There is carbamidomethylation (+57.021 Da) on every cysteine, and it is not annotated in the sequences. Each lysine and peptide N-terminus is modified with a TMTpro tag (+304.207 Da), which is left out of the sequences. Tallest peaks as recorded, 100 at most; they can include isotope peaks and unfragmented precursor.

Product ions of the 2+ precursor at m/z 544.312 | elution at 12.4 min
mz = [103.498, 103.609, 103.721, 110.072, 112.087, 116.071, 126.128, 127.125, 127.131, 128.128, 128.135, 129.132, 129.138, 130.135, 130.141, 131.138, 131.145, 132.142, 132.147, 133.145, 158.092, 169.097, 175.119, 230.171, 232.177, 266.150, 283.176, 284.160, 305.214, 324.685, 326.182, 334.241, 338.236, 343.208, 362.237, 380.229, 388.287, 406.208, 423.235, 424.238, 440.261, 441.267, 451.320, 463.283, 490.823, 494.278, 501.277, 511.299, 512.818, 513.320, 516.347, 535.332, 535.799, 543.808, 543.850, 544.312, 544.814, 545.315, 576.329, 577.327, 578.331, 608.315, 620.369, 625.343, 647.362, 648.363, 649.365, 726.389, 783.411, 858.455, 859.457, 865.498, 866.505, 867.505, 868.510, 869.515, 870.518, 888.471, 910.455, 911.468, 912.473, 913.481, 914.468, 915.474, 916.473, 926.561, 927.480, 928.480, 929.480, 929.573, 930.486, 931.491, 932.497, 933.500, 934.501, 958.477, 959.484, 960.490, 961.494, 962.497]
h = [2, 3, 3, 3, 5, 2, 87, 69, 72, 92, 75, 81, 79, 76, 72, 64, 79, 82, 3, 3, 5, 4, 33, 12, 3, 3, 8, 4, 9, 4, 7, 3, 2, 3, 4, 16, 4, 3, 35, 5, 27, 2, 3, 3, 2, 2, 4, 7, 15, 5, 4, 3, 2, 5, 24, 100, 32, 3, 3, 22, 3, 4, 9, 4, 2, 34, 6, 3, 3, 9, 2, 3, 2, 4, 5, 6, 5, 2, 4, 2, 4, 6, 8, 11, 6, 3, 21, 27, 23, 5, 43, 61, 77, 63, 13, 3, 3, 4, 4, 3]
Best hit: GTNAPPAR
Est. probability: 99%
Modifications: only the fixed ones
Elemental formula: C40[13C]7H79N13[15N]2O14
Calculated monoisotopic mass: 1086.6106 Da
Matched intensity: 69%
Backbone bonds with an ion: 6 of 7
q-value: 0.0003
Order taken from the database: P6-A7
Ions assigned:
112.09  imm. R-17
126.13  tag reporter
127.13  tag reporter
127.13  tag reporter
128.13  tag reporter
128.14  tag reporter
129.13  tag reporter
129.14  tag reporter
130.14  tag reporter
130.14  tag reporter
131.14  tag reporter
131.15  tag reporter
132.14  tag reporter
132.15  tag reporter
133.15  tag reporter
158.09  y1-17
175.12  y1
266.15  internal APP
305.21  cleaved tag
326.18  y3-17
334.24  a1
343.21  y3
362.24  b1
423.24  y4-17
424.24  y4-17 13C
440.26  y4
441.27  y4 13C
463.28  b2
511.30  y5
535.80  precursor-17^2+
544.31  precursor^2+
544.81  precursor^2+ 13C
545.32  precursor^2+ 13C2
577.33  b3
578.33  b3 13C
608.32  y6-17
620.37  a4
625.34  y6
648.36  b4
649.37  b4 13C
726.39  y7

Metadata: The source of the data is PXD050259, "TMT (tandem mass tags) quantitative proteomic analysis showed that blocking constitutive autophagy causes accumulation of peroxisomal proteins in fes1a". The sample originates from Arabidopsis thaliana. The study asks how autophagy contributes to acquired thermotolerance in Arabidopsis lacking the HSP70 co-chaperone FES1a. atg7 and atg7 fes1a seedlings were heat-acclimated, exposed to lethal heat stress and allowed to recover for 24 h, with unstressed seedlings as controls, in three biological replicates. Proteomes were compared by TMT quantitative proteomics. Conditions of this sample: material: seedlings; medium: MS solid medium. Protease used: trypsin. Mass spectrometer Q Exactive HF, fragmentation HCD.